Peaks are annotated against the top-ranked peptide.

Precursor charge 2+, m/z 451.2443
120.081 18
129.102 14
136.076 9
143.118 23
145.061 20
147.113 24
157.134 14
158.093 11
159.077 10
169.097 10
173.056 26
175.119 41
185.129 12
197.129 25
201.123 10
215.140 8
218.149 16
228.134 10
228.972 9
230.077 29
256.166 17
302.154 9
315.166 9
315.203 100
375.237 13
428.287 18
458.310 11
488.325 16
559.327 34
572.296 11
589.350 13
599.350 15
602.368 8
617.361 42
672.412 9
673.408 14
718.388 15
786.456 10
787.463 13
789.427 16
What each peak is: y1-H2O (129.102), a2 (145.061), y1 (147.113), int PA (169.097), b2 (173.056), y2-NH3 (201.123), y2 (218.149), int GGI (228.134), b3 (230.077), int GIM (302.154), y3 (315.203), y4 (428.287), y5 (559.327), y6 (672.412), y8 (786.456)
Best candidate: DGGIMLPAK
Confidence in the match: firm, 99%
Modified residues: none
Molecular formula: C39H68N10O12S
Monoisotopic mass: 900.4739 Da
Precursor error: +0.2 ppm
Cleavages seen: 8 of 8
Neutral mass: 900.474 Da
Order not shown by the fragments: none

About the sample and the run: The sample: organism: Metallosphaera javensis; material: whole cells; treatment: none (host monoculture). Proteolytic enzyme: trypsin. Spectra were acquired by HCD fragmentation; the instrument was Orbitrap Exploris 480.